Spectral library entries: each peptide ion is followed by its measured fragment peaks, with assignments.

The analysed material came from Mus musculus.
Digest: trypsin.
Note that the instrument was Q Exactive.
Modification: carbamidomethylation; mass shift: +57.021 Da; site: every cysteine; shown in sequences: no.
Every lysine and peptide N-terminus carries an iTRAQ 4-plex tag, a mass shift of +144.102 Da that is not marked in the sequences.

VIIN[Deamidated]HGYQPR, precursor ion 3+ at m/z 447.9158
    110.071 Th / 100 imm H
    136.076 Th / 10 imm Y
    145.109 Th / 36 cleaved tag
    158.093 Th / 11 y1-NH3
    175.119 Th / 29 y1
    185.165 Th / 5
    193.097 Th / 6
    216.183 Th / 10 a1
    244.177 Th / 23 b1
    255.145 Th / 28 y2-NH3
    259.152 Th / 6
    272.172 Th / 16 y2
    291.215 Th / 31
    319.209 Th / 5
    338.717 Th / 9
    342.183 Th / 11
    343.015 Th / 8
    352.714 Th / 7 b5-H2O^2+
    357.262 Th / 22 b2
    361.026 Th / 8
    361.719 Th / 12 b5^2+
    362.252 Th / 5
    366.177 Th / 5 int(IN[Deamidated]H)
    379.190 Th / 7 y6^2+
    390.231 Th / 8 b6^2+
    400.230 Th / 7 y3
    405.258 Th / 12
    470.346 Th / 9 b3
    487.264 Th / 8
    518.343 Th / 11
    556.285 Th / 8
    563.294 Th / 17 y4
    574.296 Th / 9
    585.374 Th / 38 b4
    602.326 Th / 7
    620.315 Th / 61 y5
    749.401 Th / 15
    749.489 Th / 8
    757.375 Th / 10 y6
    872.403 Th / 5 y7
P(correct): 0.99

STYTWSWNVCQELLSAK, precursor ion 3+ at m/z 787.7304
    110.071 Th / 35
    120.081 Th / 53
    130.065 Th / 27
    133.043 Th / 12 imm C(cam)
    136.076 Th / 48 imm Y
    145.109 Th / 49 cleaved tag
    159.092 Th / 78 imm W
    175.119 Th / 32
    187.086 Th / 12
    232.140 Th / 16 b1
    289.097 Th / 20 int(CQ)
    291.215 Th / 100 y1
    362.252 Th / 50 y2
    408.244 Th / 12
    414.247 Th / 38
    418.139 Th / 19 int(CQE)
    449.284 Th / 85 y3
    454.280 Th / 17
    477.261 Th / 27
    486.307 Th / 29
    493.252 Th / 15
    496.253 Th / 32 b3
    505.256 Th / 63
    508.316 Th / 14
    562.369 Th / 52 y4
    577.310 Th / 25
    579.289 Th / 44 b4-H2O
    597.299 Th / 35 b4
    675.454 Th / 28 y5
    701.377 Th / 24
    712.363 Th / 15
    721.378 Th / 13
    755.386 Th / 15 a5
    770.401 Th / 20
    783.380 Th / 14 b5
    804.495 Th / 20 y6
    849.422 Th / 12
    852.400 Th / 33 b6-H2O
    870.412 Th / 29 b6
    1092.585 Th / 16 y8
P(correct): 0.99

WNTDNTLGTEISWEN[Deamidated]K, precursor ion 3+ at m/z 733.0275
    110.071 Th / 23
    120.081 Th / 19
    136.076 Th / 25
    145.109 Th / 43 cleaved tag
    159.092 Th / 29 imm W
    175.119 Th / 43
    216.146 Th / 14
    270.108 Th / 11
    291.215 Th / 100 y1
    292.177 Th / 15
    331.189 Th / 10 b1
    374.157 Th / 14
    406.242 Th / 33 y2
    407.205 Th / 22
    445.233 Th / 11 b2
    464.229 Th / 13
    517.275 Th / 15 y3-H2O
    521.247 Th / 11
    528.269 Th / 9 b3-H2O
    535.284 Th / 32 y3
    537.277 Th / 12
    547.263 Th / 27
    565.273 Th / 15
    590.341 Th / 9
    661.306 Th / 35 b4
    662.320 Th / 14
    721.364 Th / 27 y4
    768.424 Th / 10
    775.350 Th / 30 b5
    808.396 Th / 42 y5
    832.367 Th / 10
    858.386 Th / 35 b6-H2O
    874.401 Th / 11
    875.406 Th / 17
    876.399 Th / 38 b6
    921.482 Th / 17 y6
    989.461 Th / 10
    1136.522 Th / 12
    1249.602 Th / 10
    1320.644 Th / 20
P(correct): 0.99

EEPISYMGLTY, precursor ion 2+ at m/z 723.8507
    104.053 Th / 21 imm M
    136.076 Th / 62 imm Y
    143.118 Th / 10 int(GL-CO)
    145.108 Th / 11 cleaved tag
    165.054 Th / 14
    171.113 Th / 7 int(GL)
    175.119 Th / 8
    182.081 Th / 48 y1
    215.139 Th / 13 int(LT)
    237.123 Th / 13
    246.156 Th / 9 a1
    265.118 Th / 16 y2-H2O
    272.161 Th / 17 int(GLT)
    274.151 Th / 20 b1
    283.129 Th / 56 y2
    291.215 Th / 13
    403.195 Th / 77 b2
    410.744 Th / 10
    435.223 Th / 8 y4-H2O
    454.315 Th / 15
    472.325 Th / 13
    484.277 Th / 9
    500.248 Th / 42 b3
    581.388 Th / 13
    585.338 Th / 21 a4
    609.384 Th / 13
    613.331 Th / 59 b4
    627.323 Th / 23
    649.301 Th / 7 int(PISYMG)
    668.841 Th / 14
    672.371 Th / 9 a5
    677.848 Th / 7
    682.353 Th / 100 b5-H2O
    700.363 Th / 44 b5
    817.422 Th / 8
    835.430 Th / 21 a6
    845.417 Th / 56 b6-H2O
    863.427 Th / 45 b6
    994.463 Th / 18 b7
    1051.489 Th / 41 b8
P(correct): 0.99